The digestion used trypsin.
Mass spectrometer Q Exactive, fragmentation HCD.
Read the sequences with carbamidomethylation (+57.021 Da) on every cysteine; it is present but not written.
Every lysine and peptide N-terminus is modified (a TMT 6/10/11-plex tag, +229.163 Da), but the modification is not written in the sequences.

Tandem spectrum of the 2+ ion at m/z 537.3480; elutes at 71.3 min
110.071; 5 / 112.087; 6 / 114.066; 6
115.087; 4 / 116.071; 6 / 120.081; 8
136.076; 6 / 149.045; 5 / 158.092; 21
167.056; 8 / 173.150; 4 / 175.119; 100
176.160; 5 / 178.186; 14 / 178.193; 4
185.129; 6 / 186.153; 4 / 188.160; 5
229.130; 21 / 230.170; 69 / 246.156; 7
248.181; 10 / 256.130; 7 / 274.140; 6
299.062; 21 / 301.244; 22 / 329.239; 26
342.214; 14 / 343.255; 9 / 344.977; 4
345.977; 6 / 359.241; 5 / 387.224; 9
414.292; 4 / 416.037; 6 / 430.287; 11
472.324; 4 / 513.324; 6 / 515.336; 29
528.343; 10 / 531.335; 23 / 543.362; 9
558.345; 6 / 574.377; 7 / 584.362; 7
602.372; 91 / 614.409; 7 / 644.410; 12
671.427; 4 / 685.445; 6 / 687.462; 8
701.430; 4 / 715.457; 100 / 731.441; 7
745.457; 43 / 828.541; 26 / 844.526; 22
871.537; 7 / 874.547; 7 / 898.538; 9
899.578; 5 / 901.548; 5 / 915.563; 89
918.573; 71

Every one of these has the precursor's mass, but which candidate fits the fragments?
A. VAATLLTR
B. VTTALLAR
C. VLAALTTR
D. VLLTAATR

B
Per candidate, the matched b and y ions number 5 for A, 14 for B, 4 for C and 4 for D.

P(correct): 99%
Interpreted peaks:
175.119	y1
715.457	b5
602.372	b4
230.170	whole tag
745.457	y7
828.541	b6
329.239	b1
531.335	b3
301.244	a1
158.092	y1-NH3
229.130	y2-NH3
342.214	y3-NH3
644.410	y6
430.287	b2
528.343	p-H2O 2+
543.362	y5
387.224	int(TTAL)
687.462	a5
584.362	b4-H2O
574.377	a4
246.156	y2
256.130	int(TTA-H2O)
513.324	b3-H2O
112.087	imm R-NH3
274.140	int(TTA)
185.129	int(AL)
899.578	b7
359.241	y3
472.324	y4